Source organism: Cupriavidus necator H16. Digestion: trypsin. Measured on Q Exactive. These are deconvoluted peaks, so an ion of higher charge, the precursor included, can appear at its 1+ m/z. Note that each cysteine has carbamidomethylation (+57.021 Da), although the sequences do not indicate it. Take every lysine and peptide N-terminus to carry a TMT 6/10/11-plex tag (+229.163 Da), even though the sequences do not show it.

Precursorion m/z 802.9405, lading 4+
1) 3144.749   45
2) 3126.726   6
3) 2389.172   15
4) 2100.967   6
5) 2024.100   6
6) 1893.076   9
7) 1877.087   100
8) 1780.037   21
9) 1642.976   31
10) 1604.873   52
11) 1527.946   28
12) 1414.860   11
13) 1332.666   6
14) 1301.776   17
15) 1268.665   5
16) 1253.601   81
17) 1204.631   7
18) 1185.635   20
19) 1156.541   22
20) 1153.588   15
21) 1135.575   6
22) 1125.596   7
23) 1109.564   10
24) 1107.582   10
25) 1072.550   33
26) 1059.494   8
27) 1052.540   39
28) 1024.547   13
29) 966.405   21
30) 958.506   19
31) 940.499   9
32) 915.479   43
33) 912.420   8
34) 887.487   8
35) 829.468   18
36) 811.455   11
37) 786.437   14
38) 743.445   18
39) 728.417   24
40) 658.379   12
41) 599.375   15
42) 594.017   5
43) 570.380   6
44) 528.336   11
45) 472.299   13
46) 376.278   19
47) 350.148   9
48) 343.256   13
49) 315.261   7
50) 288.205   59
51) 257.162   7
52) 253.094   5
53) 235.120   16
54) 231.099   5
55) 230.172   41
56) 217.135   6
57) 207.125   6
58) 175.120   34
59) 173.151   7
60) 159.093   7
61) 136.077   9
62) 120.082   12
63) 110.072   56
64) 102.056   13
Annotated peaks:
y1: 175.120
y2: 288.205
y7: 743.445
y10: 1301.776
y11: 1414.860
y12: 1527.946
y13: 1642.976
y14: 1780.037
y14+++: 594.017
y15: 1877.087
b1: 343.256
b3: 528.336
b4: 599.375
b5: 728.417
b6: 829.468
b7: 958.506
b8: 1072.550
b9: 1185.635
b10: 1332.666
b6-H2O: 811.455
b7-H2O: 940.499
a1: 315.261
prec++: 1604.873
internal PH-CO: 207.125
internal ET: 231.099
internal PH: 235.120
internal HD: 253.094
internal PHD: 350.148
imm E: 102.056
imm H: 110.072
tag ion: 230.172
Leading candidate: LGQAETENLM[+15.9949]PHDLINSKPISSAIR, probability 99%
Molecular formula: C133[13C]8H236N36[15N]2O44S; Theoretical neutral mass: 3207.7327 Da; Taxon: Cupriavidus necator